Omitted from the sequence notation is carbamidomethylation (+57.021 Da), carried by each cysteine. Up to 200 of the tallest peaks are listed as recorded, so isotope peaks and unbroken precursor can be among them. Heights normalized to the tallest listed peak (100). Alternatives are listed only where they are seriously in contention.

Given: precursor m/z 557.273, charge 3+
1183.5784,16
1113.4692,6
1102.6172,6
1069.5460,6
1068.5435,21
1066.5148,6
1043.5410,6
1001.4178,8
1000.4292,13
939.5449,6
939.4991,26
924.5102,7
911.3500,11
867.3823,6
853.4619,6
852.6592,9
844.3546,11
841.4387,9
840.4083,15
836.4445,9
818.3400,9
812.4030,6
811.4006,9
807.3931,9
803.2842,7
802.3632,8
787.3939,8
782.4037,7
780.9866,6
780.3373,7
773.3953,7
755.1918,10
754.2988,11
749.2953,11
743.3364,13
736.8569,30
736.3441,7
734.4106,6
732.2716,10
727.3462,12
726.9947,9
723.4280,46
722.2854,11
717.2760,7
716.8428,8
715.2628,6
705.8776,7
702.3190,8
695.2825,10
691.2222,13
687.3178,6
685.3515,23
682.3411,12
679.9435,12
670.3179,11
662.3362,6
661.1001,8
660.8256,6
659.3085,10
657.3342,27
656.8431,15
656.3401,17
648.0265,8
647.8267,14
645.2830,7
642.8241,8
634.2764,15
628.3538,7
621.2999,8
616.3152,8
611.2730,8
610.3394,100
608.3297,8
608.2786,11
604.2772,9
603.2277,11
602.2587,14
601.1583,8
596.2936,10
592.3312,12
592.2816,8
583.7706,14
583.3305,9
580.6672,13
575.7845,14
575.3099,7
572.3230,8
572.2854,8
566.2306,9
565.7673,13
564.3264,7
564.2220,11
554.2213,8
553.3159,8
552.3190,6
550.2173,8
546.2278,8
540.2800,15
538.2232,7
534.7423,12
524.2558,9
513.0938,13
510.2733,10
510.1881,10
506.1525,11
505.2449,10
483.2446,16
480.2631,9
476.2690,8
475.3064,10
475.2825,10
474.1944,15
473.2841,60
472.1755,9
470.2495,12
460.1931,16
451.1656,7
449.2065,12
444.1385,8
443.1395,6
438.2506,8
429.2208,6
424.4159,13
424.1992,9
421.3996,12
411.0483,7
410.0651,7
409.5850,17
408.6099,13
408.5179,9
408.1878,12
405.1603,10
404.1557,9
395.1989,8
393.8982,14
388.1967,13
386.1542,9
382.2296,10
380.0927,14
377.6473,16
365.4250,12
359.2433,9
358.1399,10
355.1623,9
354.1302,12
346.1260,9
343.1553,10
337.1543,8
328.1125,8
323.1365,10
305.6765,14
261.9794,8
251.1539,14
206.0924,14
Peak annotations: 359.2433 is y3 +LAR | 473.2841 is y4 +N | 610.3394 is y5 +H | 305.6765 is y5 2+ | 723.4280 is y6 +L | 939.4991 is y8 +SE | 470.2495 is y8 2+ | 1068.5435 is y9 +E | 1183.5784 is y10 +D | 592.2816 is y10 2+ | 656.3401 is y11 2+ +K | 736.3441 is y12 2+ +C | 602.2587 is b5 | 818.3400 is b7 +ES | 474.1944 is b8 2+ +E | 583.7706 is y10-NH3 2+ | 647.8267 is y11-NH3 2+ | 727.3462 is y12-H2O 2+ | 328.1125 is internal-ESE-H2O | 346.1260 is internal-ESE | 656.8431 is y11 2+ M+1 | 1069.5460 is y9 M+1
Best match: TPCKDESELHNLAR
Estimated confidence: 0.99
Formula: C68H112N22O25S
Matched intensity: 26%
Cleavages seen: 10 of 13
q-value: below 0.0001

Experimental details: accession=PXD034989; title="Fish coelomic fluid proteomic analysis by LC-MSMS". Digest: trypsin. The measurements were made on timsTOF Pro.